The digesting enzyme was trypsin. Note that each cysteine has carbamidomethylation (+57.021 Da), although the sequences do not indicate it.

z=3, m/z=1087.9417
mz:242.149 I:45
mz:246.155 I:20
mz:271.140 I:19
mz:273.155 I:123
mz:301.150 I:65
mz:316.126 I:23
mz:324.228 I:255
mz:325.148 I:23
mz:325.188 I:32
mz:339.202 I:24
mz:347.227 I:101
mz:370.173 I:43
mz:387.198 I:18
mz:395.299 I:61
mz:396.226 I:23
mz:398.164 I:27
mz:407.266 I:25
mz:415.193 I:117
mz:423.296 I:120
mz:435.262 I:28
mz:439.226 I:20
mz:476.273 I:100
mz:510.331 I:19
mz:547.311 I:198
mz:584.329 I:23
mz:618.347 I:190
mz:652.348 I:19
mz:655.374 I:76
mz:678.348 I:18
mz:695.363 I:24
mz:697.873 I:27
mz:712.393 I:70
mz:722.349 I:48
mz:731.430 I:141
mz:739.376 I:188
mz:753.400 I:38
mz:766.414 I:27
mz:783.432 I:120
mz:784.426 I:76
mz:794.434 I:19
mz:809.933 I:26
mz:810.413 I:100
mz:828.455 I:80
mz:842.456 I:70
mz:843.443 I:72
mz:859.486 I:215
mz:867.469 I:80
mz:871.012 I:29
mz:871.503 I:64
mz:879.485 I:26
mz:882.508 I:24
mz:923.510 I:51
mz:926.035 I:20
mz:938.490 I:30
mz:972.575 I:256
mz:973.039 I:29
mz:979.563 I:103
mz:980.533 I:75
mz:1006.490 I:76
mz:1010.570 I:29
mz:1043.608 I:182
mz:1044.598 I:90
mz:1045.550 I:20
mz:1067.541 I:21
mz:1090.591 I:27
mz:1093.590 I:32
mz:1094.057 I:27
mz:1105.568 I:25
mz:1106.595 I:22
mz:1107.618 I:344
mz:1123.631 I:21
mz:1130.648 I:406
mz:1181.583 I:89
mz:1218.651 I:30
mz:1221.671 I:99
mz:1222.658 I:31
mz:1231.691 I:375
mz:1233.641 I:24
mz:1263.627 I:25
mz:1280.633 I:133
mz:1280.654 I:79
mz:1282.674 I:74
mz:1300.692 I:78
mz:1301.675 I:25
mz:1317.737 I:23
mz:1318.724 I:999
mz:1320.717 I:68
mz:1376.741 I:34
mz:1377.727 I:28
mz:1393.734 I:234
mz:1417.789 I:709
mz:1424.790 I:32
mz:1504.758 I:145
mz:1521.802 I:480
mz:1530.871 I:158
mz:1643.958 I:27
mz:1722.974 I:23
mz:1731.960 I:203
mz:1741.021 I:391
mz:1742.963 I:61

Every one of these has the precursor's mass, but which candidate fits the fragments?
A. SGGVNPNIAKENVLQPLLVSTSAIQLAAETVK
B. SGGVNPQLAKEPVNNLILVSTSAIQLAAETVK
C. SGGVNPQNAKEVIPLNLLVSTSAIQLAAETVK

A
Matching b and y ions: 28 for A, 19 for B and 19 for C.

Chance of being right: 99%
Annotated peaks:
347.227  y3
476.273  y4
547.311  y5
618.347  y6
731.430  y7
859.486  y8
972.575  y9
1043.608  y10
1130.648  y11
1231.691  y12
1318.724  y13
1417.789  y14
1530.871  y15
1643.958  y16
1741.021  y17
871.012  y17 2+
301.150  b4
415.193  b5
739.376  b8
810.413  b9
938.490  b10
1067.541  b11
1181.583  b12
1280.654  b13
1393.734  b14
1521.802  b15
809.933  b16 2+
1731.960  b17
842.456  y8-NH3
1300.692  y13-H2O
1301.675  y13-NH3
1722.974  y17-H2O
926.035  y18-H2O 2+
398.164  b5-NH3
722.349  b8-NH3
1263.627  b13-NH3
1376.741  b14-NH3
1504.758  b15-NH3
273.155  a4
387.198  a5
242.149  internal LQ
271.140  internal GVN
324.228  internal PLL
325.188  internal PNI
339.202  internal LQP
396.226  internal PNIA
423.296  internal PLLV
510.331  internal PLLVS